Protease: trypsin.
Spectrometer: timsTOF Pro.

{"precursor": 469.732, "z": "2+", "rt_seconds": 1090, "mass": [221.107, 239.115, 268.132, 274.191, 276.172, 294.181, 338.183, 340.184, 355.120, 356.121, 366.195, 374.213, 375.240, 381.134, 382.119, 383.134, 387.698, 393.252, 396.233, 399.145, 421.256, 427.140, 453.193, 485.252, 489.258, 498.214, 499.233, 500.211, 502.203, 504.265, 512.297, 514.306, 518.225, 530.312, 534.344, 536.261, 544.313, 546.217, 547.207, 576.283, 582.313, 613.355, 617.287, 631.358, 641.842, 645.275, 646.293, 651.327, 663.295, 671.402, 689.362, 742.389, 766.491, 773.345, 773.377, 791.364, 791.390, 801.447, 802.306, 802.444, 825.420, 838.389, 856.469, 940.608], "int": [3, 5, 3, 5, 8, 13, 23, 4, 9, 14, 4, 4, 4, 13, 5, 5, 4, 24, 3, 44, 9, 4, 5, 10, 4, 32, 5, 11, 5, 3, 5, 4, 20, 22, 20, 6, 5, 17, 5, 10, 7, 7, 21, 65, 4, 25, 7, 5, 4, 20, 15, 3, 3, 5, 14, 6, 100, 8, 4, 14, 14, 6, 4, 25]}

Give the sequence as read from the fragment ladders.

The uncharged mass of the precursor at m/z 469.732 (2+) is 937.449 Da.

Start at 19.018 (water plus a proton) and follow the y series from the C-terminus:
y2 294.181: +275.163 = a gap (could be F + K, in either order)
y3 393.252: +99.071 = V
y4 530.312: +137.060 = H
y5 631.358: +101.046 = T
y6 791.390: +160.032 = C(+57.02)
Step from the last y ion to MH+: 147.07 = F

From a start of one proton (1.007), the b ions read from the N-terminal end:
b? 546.217: +545.210 = an unread stretch
b? 645.275: +99.058 = V
How far from the last b ion to MH+ minus water? 275.17 = a gap (could be F + K, in either order)

The steps fix FC(cam)THV{275.163}, where a mass stands for residues that they leave open.

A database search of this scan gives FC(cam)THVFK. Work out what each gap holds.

FK accounts for the 275.163 gap (calc. 275.163).
Whole peptide: calculated 937.448 Da, measured 937.449.

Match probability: 99%
Matched peaks: y2 = 294.181 | y3 = 393.252 | y4 = 530.312 | y5 = 631.358 | y6 = 791.390 | b4 = 546.217 | b5 = 645.275 | y2-H2O = 276.172 | y3-H2O = 375.240 | y4-H2O = 512.297 | y5-H2O = 613.355 | y6-H2O = 773.377 | a5 = 617.287 | internal THV = 338.183 | internal C(cam)TH-H2O = 381.134 | internal C(cam)TH = 399.145 | internal THVF = 485.252 | internal C(cam)THV = 498.214